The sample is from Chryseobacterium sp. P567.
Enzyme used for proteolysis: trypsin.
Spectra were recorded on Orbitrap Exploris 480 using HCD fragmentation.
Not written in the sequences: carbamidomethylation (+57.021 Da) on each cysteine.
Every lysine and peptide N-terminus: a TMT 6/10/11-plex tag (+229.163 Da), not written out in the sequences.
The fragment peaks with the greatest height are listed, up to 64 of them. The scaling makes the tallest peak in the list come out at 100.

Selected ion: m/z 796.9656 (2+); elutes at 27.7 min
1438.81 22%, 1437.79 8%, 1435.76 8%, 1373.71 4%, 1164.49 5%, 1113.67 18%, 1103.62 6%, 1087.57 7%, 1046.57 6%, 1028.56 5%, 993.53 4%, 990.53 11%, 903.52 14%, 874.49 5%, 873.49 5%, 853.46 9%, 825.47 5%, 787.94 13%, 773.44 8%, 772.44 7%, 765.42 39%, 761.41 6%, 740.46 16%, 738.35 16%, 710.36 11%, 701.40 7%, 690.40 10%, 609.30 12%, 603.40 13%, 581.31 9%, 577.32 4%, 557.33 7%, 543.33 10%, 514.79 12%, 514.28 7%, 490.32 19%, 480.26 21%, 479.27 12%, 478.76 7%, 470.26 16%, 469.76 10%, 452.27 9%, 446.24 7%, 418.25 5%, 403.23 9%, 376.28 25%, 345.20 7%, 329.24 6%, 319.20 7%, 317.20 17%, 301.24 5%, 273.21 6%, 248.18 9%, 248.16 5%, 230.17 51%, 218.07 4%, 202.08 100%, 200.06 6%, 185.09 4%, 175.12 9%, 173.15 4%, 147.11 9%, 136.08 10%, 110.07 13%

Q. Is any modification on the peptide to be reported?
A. No reportable modification.

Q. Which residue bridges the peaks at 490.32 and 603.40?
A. A residue mass of 113.08, that of leucine or isoleucine (L/I), matches the observed gap of 113.08.

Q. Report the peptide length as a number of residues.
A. 9 residues long.

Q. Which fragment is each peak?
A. 110.07 is imm(H) | 136.08 is imm(Y) | 230.17 is cleaved tag | 317.20 is b1+ | 376.28 is y1+ | 452.27 is y5++ | 480.26 is b2+ | 490.32 is y2+ | 557.33 is y7++ | 577.32 is b3+ | 603.40 is y3+ | 690.40 is b4+ | 740.46 is y4+ | 825.47 is a5+ | 853.46 is b5+ | 903.52 is y5+ | 990.53 is b6+ | 1103.62 is b7+ | 1113.67 is y7+

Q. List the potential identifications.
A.
1. SYPIYHINK | 0.99

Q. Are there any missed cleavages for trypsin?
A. None.

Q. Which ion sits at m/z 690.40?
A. At m/z 690.40 the ion is b4+, which denotes the first 4 residues (SYPI), charge 1+.